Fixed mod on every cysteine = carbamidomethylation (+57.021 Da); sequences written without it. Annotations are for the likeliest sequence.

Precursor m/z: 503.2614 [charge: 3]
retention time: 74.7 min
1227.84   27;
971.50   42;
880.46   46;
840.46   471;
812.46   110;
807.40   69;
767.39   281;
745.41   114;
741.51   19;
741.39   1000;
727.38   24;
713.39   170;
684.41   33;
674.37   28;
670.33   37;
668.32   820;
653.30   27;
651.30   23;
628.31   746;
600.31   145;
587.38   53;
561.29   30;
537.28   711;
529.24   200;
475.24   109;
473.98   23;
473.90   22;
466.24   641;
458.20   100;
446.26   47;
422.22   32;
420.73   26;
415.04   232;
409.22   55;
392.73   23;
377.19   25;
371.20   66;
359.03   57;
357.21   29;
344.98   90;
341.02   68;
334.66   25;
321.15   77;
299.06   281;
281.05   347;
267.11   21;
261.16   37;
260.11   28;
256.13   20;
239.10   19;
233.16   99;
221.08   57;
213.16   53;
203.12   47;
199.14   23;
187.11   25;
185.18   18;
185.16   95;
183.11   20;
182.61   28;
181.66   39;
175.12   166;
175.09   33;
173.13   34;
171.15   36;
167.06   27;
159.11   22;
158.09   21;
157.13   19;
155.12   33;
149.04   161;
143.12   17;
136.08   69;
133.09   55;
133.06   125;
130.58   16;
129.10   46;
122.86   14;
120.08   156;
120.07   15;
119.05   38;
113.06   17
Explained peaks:
136.08 → imm Y
158.09 → y1-NH3
175.12 → y1
185.16 → VL-CO internal
213.16 → VL internal
321.15 → y2-NH3
334.66 → y6²⁺
371.20 → b7²⁺
409.22 → y3
420.73 → b8²⁺
458.20 → b4
466.24 → y4
529.24 → b5
537.28 → y5
600.31 → a6
628.31 → b6
668.32 → y6
713.39 → a7
741.39 → b7
767.39 → y7
812.46 → a8
840.46 → b8
880.46 → y8
971.50 → b9
Top hit: ARDDAVLVMAGAYR, confident, 99%
Modified residues: none
Chemical formula: C64H106N20O20S
Calculated mass: 1506.7613 Da
Precursor mass error: +0.7 ppm
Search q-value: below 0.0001
Protein match: Uncharacterized HTH-type transcriptional regulator Rv0681 (Rv0681, O53789)
Position in protein: 100-113

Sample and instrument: Sample source (organism): Mycobacterium tuberculosis H37Rv. The digesting enzyme was trypsin. These spectra were measured on Orbitrap Eclipse.